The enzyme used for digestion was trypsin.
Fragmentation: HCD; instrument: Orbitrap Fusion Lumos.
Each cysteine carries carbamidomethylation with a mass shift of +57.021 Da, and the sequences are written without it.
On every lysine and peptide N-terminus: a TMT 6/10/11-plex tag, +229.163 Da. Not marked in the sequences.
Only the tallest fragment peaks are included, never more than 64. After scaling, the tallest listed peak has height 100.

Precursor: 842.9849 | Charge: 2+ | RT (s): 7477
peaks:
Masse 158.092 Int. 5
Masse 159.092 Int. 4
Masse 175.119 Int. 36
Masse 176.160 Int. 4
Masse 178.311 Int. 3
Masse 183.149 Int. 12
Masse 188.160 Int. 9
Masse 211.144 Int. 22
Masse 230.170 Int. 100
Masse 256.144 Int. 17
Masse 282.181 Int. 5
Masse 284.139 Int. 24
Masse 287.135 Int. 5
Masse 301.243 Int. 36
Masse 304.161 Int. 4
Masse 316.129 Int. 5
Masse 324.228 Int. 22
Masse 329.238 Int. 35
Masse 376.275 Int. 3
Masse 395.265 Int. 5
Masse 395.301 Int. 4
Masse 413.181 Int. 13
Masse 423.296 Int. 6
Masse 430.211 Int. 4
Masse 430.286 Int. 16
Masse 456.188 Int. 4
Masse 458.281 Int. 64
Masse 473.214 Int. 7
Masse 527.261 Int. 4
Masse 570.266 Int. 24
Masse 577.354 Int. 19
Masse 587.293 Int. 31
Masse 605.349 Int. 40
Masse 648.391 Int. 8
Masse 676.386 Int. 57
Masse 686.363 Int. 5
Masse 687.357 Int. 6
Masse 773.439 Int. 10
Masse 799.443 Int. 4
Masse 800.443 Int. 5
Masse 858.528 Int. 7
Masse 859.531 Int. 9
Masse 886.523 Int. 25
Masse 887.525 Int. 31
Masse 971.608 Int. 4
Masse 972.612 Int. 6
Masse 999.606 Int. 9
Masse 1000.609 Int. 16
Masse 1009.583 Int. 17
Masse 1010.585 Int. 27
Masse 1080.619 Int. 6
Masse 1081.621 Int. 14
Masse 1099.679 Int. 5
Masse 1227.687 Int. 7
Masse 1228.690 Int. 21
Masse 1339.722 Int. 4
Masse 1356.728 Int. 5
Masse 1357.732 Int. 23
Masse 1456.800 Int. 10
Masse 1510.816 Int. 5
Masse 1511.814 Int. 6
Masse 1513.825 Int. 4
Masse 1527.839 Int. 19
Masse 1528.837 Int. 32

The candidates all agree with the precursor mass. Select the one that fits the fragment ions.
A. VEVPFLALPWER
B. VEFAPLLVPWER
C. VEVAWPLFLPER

Answer: B
The matched b and y ions number 7 for A, 16 for B and 6 for C.

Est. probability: 0.99
Marked peaks: y1-NH3 (158.09) | immonium W (159.09) | y1 (175.12) | internal-PL-CO (183.15) | internal-PL (211.14) | tag ion (230.17) | internal-PW-CO (256.14) | internal-APL (282.18) | internal-PW (284.14) | y2-NH3 (287.14) | a1 (301.24) | y2 (304.16) | internal-WE (316.13) | internal-PLL (324.23) | b1 (329.24) | internal-APLL (395.27) | internal-PWE (413.18) | internal-PLLV (423.30) | a2 (430.29) | b2 (458.28) | y3-NH3 (473.21) | y4-NH3 (570.27) | a3 (577.35) | y4 (587.29) | b3 (605.35) | a4 (648.39) | b4 (676.39) | y5 (686.36) | b5 (773.44) | y6 (799.44) | a6 (858.53) | b6 (886.52) | a7 (971.61) | b7 (999.61) | y8 (1009.58) | y9 (1080.62) | y10 (1227.69) | y11 (1356.73)